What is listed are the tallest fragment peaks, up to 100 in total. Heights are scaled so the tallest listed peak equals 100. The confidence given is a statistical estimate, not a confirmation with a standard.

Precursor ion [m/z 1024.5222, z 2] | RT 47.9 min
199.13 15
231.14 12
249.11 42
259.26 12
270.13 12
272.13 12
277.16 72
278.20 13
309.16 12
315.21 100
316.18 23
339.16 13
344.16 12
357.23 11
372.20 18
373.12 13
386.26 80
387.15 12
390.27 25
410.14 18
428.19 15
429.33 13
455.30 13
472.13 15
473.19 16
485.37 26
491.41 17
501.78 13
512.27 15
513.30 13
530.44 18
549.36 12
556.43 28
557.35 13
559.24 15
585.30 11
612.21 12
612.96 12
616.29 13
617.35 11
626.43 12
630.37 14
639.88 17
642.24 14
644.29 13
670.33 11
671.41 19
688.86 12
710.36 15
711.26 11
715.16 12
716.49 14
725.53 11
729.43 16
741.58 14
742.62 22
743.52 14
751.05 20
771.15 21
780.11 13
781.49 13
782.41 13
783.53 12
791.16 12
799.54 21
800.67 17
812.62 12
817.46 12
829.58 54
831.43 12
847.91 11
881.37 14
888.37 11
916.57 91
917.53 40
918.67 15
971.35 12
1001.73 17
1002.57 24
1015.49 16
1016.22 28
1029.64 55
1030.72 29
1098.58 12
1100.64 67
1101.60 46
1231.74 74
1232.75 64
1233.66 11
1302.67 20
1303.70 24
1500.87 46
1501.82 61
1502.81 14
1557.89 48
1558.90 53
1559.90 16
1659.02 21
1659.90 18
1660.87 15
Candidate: EFLTGPTAMAISSADAVAPAK
Match probability: 0.99
Modified residues: none; Calculated monoisotopic mass: 2047.0296 Da; Mass error: +0.1 ppm; Intensity explained: 56%; Bond coverage: 16 of 20; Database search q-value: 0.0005; Protein: Large ribosomal subunit protein uL10 (rplJ, B8I5N0); Location: 75-95; Cleavage: one end was not made by the enzyme; Order not fixed by the main ion series: E1-F2, P6-T7, P19-K21
Peak labels: 315.21 = y_3 | 386.26 = y_4 | 485.37 = y_5 | 556.43 = y_6 | 671.41 = y_7 | 742.62 = y_8 | 829.58 = y_9 | 916.57 = y_10 | 1029.64 = y_11 | 1100.64 = y_12 | 1231.74 = y_13 | 1302.67 = y_14 | 1500.87 = y_16 | 751.05 = y_16^2 | 1557.89 = y_17 | 1659.02 = y_18 | 277.16 = b_2 | 390.27 = b_3 | 491.41 = b_4 | 817.46 = b_8 | 259.26 = b_2-H2O | 372.20 = b_3-H2O | 799.54 = b_8-H2O | 249.11 = a_2 | 1015.49 = prec-H2O^2 | 387.15 = y_4+i | 557.35 = y_6+i | 917.53 = y_10+i | 1030.72 = y_11+i | 1101.60 = y_12+i | 1232.75 = y_13+i | 1558.90 = y_17+i | 1659.90 = y_18+i

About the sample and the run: Sample conditions: organism: Ruminiclostridium cellulolyticum + Desulfovibrio vulgaris + Methanospirillum hungatei + Methanosaeta concilii; strain: H10 + Hildenborough + JF-1 + GP6; material: cells (quad-culture cell pellet); medium: modified VM medium with 10 g/L cellulose. Peptides were produced with trypsin as the protease. Mass spectrometer LTQ Orbitrap Elite, fragmentation HCD. Fragment masses are of low resolution, good to about 0.5 m/z.